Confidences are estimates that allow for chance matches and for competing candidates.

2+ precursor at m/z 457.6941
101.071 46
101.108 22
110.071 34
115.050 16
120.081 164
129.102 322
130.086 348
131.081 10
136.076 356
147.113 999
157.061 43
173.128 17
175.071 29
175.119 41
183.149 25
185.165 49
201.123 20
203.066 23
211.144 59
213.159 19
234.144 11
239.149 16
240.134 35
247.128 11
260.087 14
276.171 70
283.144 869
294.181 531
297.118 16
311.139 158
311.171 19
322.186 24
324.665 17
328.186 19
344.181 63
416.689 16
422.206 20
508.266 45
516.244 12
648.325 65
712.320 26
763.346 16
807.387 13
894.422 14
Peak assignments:
mz,ion
175.119,y1 +R
322.186,y2 +F
508.266,y3 +W
712.320,y5 +GM[+15.9949]
203.066,b2 +SD
260.087,b3 +G
648.325,y5-CH4SO
763.346,y6-CH4SO
175.071,a2
120.081,imm(F)
Likeliest peptide: SDGM[+15.9949]WFR
Confidence: high, 90%
PTMs: oxidation on M4; Elemental formula: C40H55N11O12S; Bond coverage: 5 of 6; Observed mass: 913.374 Da; Order taken from the database: S1-D2

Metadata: The proteins had been digested by trypsin. Which instrument? Q Exactive HF-X.